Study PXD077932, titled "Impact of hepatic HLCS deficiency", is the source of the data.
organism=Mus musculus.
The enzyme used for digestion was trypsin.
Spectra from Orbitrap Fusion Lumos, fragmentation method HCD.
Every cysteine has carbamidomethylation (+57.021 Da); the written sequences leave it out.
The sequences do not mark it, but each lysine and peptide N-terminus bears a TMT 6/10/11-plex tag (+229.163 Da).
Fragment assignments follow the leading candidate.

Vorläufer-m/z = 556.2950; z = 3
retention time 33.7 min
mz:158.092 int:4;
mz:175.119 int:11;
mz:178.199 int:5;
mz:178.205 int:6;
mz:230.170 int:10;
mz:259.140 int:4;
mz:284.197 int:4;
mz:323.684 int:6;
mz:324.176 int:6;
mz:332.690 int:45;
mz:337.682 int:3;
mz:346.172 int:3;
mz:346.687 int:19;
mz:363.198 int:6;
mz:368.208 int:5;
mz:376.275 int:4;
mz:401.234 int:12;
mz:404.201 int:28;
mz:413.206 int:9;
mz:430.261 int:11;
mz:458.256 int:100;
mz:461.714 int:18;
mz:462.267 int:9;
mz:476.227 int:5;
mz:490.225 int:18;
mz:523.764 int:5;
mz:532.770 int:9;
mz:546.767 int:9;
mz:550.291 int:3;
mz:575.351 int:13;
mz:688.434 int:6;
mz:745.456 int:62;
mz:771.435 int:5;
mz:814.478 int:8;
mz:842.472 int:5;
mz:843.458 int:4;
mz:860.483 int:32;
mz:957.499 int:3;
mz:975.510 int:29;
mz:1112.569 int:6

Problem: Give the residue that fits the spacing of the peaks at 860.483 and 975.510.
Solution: The gap equals 115.027 and corresponds to aspartate (D), which has a residue mass of 115.027.

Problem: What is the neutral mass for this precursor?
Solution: (m/z − 1.00728) × 3 = 1665.863 Da.

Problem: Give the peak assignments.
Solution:
175.119 y1 +R
363.198 y3 +ST
462.267 y4 +V
575.351 y5 +I
688.434 y6 +I
745.456 y7 +G
860.483 y8 +N(deam)
975.510 y9 +D
1112.569 y10 +H
401.234 b2 +GN
458.256 b3 +G
346.687 b5^2 +PH
404.201 b6^2 +D
461.714 b7^2 +N(deam)
490.225 b8^2 +G
546.767 b9^2 +I
158.092 y1-NH3
259.140 y2-NH3
346.172 y3-NH3
842.472 y8-H2O
843.458 y8-NH3
957.499 y9-H2O
337.682 b5-H2O^2
430.261 a3
550.291 precursor-H2O^3
284.197 internal GII
230.170 whole tag

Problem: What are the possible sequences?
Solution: GNGPHDN(deam)GIIVSTR
Estimated confidence: very strong, 99%

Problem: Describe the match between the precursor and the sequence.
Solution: -0.3 ppm, based on a calculated m/z of 556.2952.

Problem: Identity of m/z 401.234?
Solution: For m/z 401.234, the assignment is b2: the first 2 residues (GN), charge 1+.

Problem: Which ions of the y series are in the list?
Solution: y1, y3, y4, y5, y6, y7, y8, y9 and y10.